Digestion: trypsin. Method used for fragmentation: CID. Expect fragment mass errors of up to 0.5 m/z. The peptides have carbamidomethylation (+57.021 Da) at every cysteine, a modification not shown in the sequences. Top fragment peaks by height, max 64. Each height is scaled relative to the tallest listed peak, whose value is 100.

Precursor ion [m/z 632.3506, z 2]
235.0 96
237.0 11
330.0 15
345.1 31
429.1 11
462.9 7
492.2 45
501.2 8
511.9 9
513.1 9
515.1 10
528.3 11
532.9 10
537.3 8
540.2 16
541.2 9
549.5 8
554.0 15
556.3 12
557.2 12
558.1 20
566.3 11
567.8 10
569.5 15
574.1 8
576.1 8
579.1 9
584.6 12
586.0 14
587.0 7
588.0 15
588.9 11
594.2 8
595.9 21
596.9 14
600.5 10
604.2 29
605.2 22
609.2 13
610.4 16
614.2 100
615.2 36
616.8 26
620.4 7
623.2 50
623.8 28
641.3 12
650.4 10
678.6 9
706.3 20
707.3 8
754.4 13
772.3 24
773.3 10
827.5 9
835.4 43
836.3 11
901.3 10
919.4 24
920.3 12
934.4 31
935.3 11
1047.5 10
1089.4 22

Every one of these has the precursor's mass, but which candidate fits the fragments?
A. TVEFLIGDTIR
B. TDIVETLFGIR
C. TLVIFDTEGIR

B, that is, TDIVETLFGIR. Matched b and y ions: 3 for A, 13 for B and 4 for C.

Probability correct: 99%
What each peak is: y3+ (345.1); y4+ (492.2); y5+ (605.2); y6+ (706.3); y7+ (835.4); y8+ (934.4); y9+ (1047.5); b3+ (330.0); b4+ (429.1); b5+ (558.1); b7+ (772.3); b8+ (919.4); b10+ (1089.4); b5-H2O+ (540.2); b8-H2O+ (901.3); precursor-H2O++ (623.2); y6+ isotope (707.3); b7+ isotope (773.3); y7+ isotope (836.3); b8+ isotope (920.3); y8+ isotope (935.3)